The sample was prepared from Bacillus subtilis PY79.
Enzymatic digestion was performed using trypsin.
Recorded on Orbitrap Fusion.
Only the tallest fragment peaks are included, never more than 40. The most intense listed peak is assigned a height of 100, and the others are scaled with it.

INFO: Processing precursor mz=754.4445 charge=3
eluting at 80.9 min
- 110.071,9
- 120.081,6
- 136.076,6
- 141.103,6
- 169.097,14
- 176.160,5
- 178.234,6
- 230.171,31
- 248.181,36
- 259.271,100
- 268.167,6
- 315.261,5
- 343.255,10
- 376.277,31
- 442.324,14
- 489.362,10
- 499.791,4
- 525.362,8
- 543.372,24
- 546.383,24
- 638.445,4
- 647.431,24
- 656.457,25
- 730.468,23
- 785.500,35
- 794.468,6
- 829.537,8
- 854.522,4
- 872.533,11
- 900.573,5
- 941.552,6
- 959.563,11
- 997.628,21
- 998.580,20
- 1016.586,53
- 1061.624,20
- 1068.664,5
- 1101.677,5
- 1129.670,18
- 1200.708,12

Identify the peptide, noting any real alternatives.
  (tmt)-IVTIESSGIAPAVM(ox)TGLK(tmt): 0.99

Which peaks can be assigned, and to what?
int AP-CO 141.103 | int AP 169.097 | whole tag 230.171 | int PAV 268.167 | a1 315.261 | b1 343.255 | y1 376.277 | b2 442.324 | y2 489.362 | b3-H2O 525.362 | b3 543.372 | y3 546.383 | b4-H2O 638.445 | y4 647.431 | b4 656.457 | y5-CH4SO 730.468 | b5 785.500 | y5 794.468 | y6-CH4SO 829.537 | b6-H2O 854.522 | b6 872.533 | y7-CH4SO 900.573 | b7-H2O 941.552 | b7 959.563 | y8-CH4SO 997.628 | b8-H2O 998.580 | b8 1016.586 | y8 1061.624 | y9-CH4SO 1068.664 | a9 1101.677 | b9 1129.670 | b10 1200.708

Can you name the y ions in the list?
y1, y2, y3, y4, y5 and y8.